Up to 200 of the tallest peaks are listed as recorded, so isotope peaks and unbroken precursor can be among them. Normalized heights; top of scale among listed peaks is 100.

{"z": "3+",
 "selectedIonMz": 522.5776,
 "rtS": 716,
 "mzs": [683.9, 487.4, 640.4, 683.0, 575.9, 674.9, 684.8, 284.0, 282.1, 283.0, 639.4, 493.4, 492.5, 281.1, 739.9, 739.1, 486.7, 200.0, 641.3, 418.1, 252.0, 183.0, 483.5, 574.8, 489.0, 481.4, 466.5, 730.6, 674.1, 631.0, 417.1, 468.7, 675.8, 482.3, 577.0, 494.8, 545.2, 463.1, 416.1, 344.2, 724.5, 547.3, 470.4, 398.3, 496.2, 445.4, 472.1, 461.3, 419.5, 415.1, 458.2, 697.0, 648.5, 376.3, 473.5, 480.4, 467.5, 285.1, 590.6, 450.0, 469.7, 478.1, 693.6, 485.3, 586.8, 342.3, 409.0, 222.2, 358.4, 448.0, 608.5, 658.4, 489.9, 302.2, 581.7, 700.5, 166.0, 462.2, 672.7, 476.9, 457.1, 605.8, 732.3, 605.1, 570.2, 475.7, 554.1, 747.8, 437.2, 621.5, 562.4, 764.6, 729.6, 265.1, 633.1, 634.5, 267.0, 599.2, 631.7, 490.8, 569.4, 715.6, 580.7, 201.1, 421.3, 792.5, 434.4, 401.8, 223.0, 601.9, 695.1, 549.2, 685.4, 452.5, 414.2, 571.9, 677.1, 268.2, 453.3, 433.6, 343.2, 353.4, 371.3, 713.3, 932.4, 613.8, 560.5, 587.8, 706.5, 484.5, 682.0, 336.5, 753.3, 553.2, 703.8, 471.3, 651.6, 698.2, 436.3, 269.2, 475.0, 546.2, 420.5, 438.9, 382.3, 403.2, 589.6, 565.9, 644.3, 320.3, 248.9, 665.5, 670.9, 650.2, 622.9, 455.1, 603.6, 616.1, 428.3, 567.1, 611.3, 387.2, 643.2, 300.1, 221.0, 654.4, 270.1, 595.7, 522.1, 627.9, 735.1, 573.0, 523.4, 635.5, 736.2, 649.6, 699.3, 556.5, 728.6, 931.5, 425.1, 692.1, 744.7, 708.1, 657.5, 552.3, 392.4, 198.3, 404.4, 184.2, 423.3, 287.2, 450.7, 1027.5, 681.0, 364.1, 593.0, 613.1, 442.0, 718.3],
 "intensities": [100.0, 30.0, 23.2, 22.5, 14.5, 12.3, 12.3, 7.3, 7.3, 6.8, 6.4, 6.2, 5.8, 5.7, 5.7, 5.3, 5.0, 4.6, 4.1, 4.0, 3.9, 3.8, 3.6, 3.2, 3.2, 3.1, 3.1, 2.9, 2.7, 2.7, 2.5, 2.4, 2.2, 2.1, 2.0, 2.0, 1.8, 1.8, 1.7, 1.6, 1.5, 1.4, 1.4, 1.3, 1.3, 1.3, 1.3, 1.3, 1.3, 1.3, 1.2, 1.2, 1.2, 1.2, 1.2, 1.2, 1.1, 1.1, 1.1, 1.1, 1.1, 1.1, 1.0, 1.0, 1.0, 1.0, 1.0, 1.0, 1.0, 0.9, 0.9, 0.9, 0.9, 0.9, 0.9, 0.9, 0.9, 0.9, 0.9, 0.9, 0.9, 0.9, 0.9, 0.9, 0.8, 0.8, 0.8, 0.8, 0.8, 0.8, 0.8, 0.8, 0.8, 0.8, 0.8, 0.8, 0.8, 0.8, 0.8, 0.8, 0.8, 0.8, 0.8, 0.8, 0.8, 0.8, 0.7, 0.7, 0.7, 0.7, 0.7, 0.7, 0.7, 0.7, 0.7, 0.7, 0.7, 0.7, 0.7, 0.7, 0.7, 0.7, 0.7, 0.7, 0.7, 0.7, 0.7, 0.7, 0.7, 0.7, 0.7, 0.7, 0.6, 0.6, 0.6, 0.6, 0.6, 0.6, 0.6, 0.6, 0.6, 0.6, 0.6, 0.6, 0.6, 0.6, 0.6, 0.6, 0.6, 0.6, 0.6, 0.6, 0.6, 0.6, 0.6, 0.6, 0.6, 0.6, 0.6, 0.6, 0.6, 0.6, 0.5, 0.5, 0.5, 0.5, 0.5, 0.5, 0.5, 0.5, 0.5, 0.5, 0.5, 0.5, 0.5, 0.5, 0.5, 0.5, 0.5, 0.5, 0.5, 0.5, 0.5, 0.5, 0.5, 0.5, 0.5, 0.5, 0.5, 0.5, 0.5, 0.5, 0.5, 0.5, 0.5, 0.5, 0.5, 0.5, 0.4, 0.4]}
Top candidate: AQSEGR[Label:13C(6)]PC[Carbamidomethyl]EYNSR[Label:13C(6)]
Estimated probability: 99%
Modified residues: a heavy SILAC label on R6, carbamidomethylation on C8 and a heavy SILAC label on R13
Precursor error: +1.2 ppm
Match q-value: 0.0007
Protein: CCN family member 1 (CCN1, O00622)
Measured neutral mass: 1564.711 Da
Order taken from the database: A1-Q2, G5-R6, P7-R13
Marked peaks: b2 = 200.0, y7^2 = 466.5, y9^2 = 575.9, y10^2 = 640.4, y11-H2O^2 = 674.9, y11^2 = 683.9

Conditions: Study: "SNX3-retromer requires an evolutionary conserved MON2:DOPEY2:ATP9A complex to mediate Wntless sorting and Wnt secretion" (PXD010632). Source species: Homo sapiens. SILAC-labelled (light/medium/heavy) RPE-1 cells lysed in NP40 buffer; GFP nanotrap immunoisolation; pooled beads eluted in LDS buffer; SDS-PAGE separation; LC-MS/MS on LTQ Orbitrap Velos. Sample details: strain: RPE-1; material: cell lysate; extract: GFP nanotrap immunoprecipitation; silac channels: GFP (light), GFP-SNX3 (medium), GFP-SNX12 (heavy). Proteins were cut into peptides with trypsin. Mass spectrometer LTQ Orbitrap Velos, fragmentation CID. Expect fragment mass errors of up to 0.5 m/z.